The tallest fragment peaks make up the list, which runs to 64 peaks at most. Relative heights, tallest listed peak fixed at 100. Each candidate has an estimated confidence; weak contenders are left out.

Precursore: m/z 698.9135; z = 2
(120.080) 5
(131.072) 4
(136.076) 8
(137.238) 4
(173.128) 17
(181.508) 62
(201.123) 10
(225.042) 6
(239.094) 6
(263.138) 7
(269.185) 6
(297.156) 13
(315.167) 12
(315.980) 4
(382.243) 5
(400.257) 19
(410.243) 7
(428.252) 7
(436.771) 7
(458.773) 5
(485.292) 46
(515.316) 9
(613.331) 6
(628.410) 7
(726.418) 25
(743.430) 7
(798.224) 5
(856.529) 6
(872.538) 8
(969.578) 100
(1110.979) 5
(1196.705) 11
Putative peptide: SLGGLPPLTGFLPK, 0.85 / none of these, 0.15
PTMs: none | Chemical formula: C67H109N15O17 | Monoisotopic mass: 1395.8126 Da | Error: -0.1 ppm | Intensity explained: 56% | Cleavages seen: 4 of 13 | Protein: NADH-ubiquinone oxidoreductase chain 2 (MT-ND2, P03891) | Position in protein: 250-263 | Protein's organism: Homo sapiens | Cleavage: one end was not made by the enzyme | Residues the ladder does not order: S1-L2, P7-K14
Assignments:
436.771 → y8 2+
969.578 → y9
485.292 → y9 2+
1196.705 → y12
201.123 → b2
315.167 → b4
428.252 → b5
297.156 → b4-H2O
410.243 → b5-H2O
173.128 → a2
400.257 → a5
120.080 → immonium F

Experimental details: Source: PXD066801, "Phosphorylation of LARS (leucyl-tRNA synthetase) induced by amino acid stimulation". Origin (species): Homo sapiens. Sample conditions: strain: HEK293T; material: cells; genotype: overexpression of FLAG-tagged LARS; extract: anti-FLAG affinity purification, in-gel digest of LARS band. Digested with trypsin. Instrument for these spectra: Orbitrap Eclipse.